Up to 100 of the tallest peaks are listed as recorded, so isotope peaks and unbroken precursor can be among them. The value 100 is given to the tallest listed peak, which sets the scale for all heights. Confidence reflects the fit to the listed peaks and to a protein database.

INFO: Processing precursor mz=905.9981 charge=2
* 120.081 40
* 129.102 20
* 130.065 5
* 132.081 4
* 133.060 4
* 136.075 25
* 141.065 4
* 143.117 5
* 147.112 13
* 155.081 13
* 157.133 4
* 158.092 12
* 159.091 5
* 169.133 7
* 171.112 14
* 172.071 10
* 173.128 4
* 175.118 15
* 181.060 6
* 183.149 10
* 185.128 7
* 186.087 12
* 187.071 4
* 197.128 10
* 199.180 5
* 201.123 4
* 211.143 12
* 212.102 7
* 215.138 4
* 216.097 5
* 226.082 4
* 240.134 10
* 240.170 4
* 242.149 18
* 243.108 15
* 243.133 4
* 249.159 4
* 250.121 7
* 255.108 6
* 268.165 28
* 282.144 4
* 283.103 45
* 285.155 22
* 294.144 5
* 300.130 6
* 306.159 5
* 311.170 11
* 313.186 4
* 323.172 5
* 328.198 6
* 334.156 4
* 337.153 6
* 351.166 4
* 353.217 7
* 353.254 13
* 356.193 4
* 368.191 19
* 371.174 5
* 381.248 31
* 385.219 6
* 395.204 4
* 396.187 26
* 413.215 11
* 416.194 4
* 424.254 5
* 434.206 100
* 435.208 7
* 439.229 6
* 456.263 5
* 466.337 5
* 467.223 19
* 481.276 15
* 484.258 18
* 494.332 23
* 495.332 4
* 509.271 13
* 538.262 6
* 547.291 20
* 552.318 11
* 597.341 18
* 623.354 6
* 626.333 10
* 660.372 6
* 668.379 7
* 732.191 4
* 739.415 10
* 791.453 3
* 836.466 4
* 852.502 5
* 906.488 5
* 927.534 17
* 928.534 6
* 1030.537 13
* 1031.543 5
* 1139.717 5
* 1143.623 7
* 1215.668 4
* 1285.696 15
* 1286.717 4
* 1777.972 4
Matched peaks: {"147.112": "y1", "250.121": "y2", "337.153": "y3", "434.206": "y4", "547.291": "y5", "660.372": "y6", "927.534": "y9", "1030.537": "y10", "1143.623": "y11", "1285.696": "y13", "171.112": "b2", "285.155": "b3", "356.193": "b4", "413.215": "b5", "597.341": "b7", "668.379": "b8", "129.102": "y1-H2O", "416.194": "y4-H2O", "395.204": "b5-H2O", "396.187": "b5-NH3", "509.271": "b6-NH3", "143.117": "a2", "328.198": "a4", "385.219": "a5", "242.149": "AGI internal", "243.108": "GNA internal", "268.165": "PGL internal", "300.130": "GNAG internal", "313.186": "AGIA internal", "371.174": "LCPG internal", "381.248": "PGLL internal", "494.332": "PGLLL internal", "435.208": "y4 iso1", "495.332": "PGLLL internal iso1", "928.534": "y9 iso1", "1031.543": "y10 iso1"}
Assignment: LGNAGIAALCPGLLLPSCK - confident
PTMs: none
Chemical formula: C80H139N21O22S2
Calculated mass: 1809.9845 Da
Precursor error: -1.6 ppm
Protein's organism: Mus musculus
Neutral mass: 1809.982 Da
Stretches of unproven order: L1-G2, P11-L13

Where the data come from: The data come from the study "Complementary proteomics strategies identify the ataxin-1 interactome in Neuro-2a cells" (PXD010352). Organism: Mus musculus. Sample conditions: strain: Neuro-2a; material: cell lysate pulldown; genotype: GFP-ataxin-1[85Q] expression; treatment: arsenite; dose: 300 uM; time: 1 h arsenite after 24 h transfection; extract: GFP-trap pulldown. Digestion protease: trypsin. Instrument: Q Exactive.